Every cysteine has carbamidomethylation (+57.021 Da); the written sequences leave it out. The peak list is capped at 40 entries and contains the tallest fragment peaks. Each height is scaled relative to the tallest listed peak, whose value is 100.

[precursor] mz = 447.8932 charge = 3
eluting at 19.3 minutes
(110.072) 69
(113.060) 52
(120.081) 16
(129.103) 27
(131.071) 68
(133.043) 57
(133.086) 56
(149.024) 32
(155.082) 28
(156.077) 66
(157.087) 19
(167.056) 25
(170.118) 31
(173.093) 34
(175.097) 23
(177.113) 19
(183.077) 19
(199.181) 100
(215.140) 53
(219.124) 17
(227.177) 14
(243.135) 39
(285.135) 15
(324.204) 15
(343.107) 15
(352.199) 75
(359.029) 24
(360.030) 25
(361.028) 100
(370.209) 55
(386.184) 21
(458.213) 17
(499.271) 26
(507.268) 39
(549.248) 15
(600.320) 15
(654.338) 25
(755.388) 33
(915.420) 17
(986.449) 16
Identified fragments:
156.077,y1
370.209,y2
507.268,y3
654.338,y4
755.388,y5
915.420,y6
458.213,y6(2+)
986.449,y7
227.177,b2
352.199,y2-H2O
549.248,y8-H2O(2+)
199.181,a2
386.184,int TFH
499.271,int FHK(hib)
600.320,int TFHK(hib)
110.072,H immonium
120.081,F immonium
133.043,C(cam) immonium
Call: LLEACTFHK(hib)H (probable, 90%)
Formula: C60H92N16O17S
Calculated mass: 1340.6547 Da
Precursor mass error: +2.3 ppm
Explained intensity: 48%
Cleavages seen: 8 of 9
Taxon: Mus musculus

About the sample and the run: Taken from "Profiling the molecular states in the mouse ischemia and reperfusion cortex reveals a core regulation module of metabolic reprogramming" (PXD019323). Organism of origin: Mus musculus. Brain tissue lysed in 8 M urea, reduced, alkylated, trypsin digested; lactylpeptides enriched with pan anti-lactyllysine antibody beads; nanoLC (EASY-nLC 1000, 15 cm C18) on Q Exactive Plus, DDA top 12. Digestion: trypsin. Setup: Q Exactive Plus, HCD.